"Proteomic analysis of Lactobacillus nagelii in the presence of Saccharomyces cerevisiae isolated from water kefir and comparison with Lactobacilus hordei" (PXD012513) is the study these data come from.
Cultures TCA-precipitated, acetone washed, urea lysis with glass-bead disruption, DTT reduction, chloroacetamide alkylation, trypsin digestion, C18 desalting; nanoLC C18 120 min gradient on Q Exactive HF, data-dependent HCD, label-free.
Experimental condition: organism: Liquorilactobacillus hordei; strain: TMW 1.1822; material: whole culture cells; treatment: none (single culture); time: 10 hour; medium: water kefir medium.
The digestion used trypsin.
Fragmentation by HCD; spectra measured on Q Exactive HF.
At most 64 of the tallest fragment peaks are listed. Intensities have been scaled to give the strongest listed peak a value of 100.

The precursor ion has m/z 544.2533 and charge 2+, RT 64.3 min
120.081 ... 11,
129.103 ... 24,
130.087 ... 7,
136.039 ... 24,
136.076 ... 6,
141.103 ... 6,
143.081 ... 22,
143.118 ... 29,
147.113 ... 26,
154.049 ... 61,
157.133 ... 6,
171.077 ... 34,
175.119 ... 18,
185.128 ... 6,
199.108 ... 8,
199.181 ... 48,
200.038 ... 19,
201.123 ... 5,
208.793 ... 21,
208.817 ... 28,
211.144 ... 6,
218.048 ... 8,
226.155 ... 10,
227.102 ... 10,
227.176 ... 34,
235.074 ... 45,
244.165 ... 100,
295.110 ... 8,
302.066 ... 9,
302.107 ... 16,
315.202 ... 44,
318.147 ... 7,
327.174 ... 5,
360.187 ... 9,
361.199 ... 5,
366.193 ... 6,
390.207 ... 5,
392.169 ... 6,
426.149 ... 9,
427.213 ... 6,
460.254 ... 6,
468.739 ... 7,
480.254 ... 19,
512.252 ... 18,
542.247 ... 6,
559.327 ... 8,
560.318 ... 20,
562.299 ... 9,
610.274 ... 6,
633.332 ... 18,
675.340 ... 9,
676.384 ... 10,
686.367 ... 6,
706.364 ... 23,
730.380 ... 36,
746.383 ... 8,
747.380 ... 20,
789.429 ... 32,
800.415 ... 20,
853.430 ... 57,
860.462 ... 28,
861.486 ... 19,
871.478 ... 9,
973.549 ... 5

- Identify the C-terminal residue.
  Lysine, K.

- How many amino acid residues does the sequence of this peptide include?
  Its length is 9 residues.

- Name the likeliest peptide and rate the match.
  SM(ox)FM(ox)MLAPK
Probability correct: 0.95

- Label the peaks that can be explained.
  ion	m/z
imm F	120.081
y1-H2O	129.103
y1-NH3	130.087
y1	147.113
b2-CH4SO	171.077
y2-H2O	226.155
b2	235.074
y2	244.165
y3	315.202
b3-CH4SO	318.147
internal M(ox)ML	392.169
internal FM(ox)M	426.149
parent-CH4SO++	512.252
y5	559.327
y6	706.364
y7-CH4SO	789.429
y7	853.430

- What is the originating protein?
  Translation initiation factor IF-3 (infC, A0A3Q8CA23, Liquorilactobacillus hordei), residues 155 to 163.

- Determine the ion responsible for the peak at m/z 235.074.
  You are looking at b2 at m/z 235.074, which corresponds to the first 2 residues (SM), charge 1+.